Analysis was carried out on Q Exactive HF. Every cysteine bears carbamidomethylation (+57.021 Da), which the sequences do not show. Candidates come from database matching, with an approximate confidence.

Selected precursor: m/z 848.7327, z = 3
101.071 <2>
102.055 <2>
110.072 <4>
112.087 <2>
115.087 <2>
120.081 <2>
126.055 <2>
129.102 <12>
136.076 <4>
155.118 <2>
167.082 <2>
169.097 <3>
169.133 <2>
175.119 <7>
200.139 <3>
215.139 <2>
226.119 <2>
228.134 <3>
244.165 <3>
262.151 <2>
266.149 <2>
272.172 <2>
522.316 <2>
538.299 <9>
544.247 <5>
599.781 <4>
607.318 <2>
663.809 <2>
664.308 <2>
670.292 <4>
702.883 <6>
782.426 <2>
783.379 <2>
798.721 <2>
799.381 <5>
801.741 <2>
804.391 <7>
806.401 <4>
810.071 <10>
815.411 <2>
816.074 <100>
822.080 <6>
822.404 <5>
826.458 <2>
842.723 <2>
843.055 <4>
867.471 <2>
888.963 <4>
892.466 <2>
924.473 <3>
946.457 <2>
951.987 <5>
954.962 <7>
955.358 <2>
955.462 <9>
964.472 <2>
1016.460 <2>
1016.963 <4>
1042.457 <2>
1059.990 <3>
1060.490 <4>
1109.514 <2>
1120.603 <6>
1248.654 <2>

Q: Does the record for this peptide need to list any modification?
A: Yes. On the peptide: phosphorylation on S7.

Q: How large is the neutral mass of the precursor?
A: The value is 2543.176 Da, the product of (m/z − 1.00728) and 3.

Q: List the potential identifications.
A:
1. GNRTDGS[Phospho]ISGDRQPVTVADYISR	fairly high

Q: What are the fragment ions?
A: parent-H3PO4 3+ = 816.074, b19-H3PO4 2+ M+1 = 955.462, y4 = 538.299, b19-H3PO4 2+ = 954.962, y1 = 175.119, y10 = 1120.603, y12 2+ = 702.883, y18-H3PO4 2+ = 951.987, b5 = 544.247, immonium Y = 136.076, parent-NH3 3+ = 843.055, y7-NH3 = 806.401, b7-H3PO4 = 670.292, y16 2+ = 888.963, b12-H3PO4 2+ = 599.781, y8 = 924.473, b11-H3PO4 = 1042.457, b8-H3PO4 = 783.379, immonium Q = 101.071, y2 = 262.151, immonium R-NH3 = 112.087, internal QP = 226.119, b13-H3PO4 2+ M+1 = 664.308, parent-H2O 3+ = 842.723, y11 = 1248.654, b13-H3PO4 2+ = 663.809

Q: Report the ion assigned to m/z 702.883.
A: The signal at m/z 702.883 corresponds to y12 2+, namely the last 12 residues (RQPVTVADYISR), charge 2+.

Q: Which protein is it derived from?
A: RNA-binding protein FXR2 (FXR2, P51116), residues 595 to 617.